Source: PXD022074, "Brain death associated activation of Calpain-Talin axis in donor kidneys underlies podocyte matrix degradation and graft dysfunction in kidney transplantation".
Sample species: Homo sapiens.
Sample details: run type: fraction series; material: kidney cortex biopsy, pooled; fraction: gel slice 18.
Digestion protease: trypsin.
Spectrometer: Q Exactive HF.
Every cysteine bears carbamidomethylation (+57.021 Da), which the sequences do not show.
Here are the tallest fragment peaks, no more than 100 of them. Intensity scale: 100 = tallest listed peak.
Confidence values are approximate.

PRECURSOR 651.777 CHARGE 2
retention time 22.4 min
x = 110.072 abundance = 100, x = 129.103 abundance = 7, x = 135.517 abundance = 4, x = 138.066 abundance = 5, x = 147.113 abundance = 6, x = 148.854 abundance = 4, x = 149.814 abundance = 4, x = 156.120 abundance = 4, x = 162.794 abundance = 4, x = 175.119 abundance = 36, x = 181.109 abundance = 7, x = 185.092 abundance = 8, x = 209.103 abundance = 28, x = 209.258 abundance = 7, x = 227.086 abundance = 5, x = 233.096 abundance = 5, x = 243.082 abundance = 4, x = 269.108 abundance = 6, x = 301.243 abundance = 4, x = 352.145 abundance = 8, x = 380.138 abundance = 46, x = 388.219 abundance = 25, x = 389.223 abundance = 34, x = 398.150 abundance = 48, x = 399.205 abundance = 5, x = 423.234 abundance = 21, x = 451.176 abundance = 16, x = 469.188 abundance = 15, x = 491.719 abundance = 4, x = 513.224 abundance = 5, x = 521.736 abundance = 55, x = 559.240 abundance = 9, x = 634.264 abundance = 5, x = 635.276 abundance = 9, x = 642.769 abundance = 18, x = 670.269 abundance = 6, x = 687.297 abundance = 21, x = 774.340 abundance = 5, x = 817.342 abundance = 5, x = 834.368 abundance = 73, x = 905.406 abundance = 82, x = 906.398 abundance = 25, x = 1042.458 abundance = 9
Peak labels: 175.119 y1 +R, 399.205 y3 +SH, 559.240 y4 +C, 687.297 y5 +Q, 834.368 y6 +F, 905.406 y7 +A, 1042.458 y8 +H, 521.736 y8++, 398.150 b3 +EMH, 469.188 b4 +A, 670.269 y5-NH3, 817.342 y6-NH3, 513.224 y8-NH3++, 243.082 b2-H2O, 380.138 b3-H2O, 451.176 b4-H2O, 233.096 a2, 642.769 p-H2O++, 181.109 internal HA-CO, 209.103 internal HA, 269.108 internal MH, 110.072 H immonium
Candidates, best first: {"EMHAFQCSHR": 0.99}
Mods: only the fixed ones
Formula: C53H79N19O16S2
Intensity explained: 75%
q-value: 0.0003
Species: Homo sapiens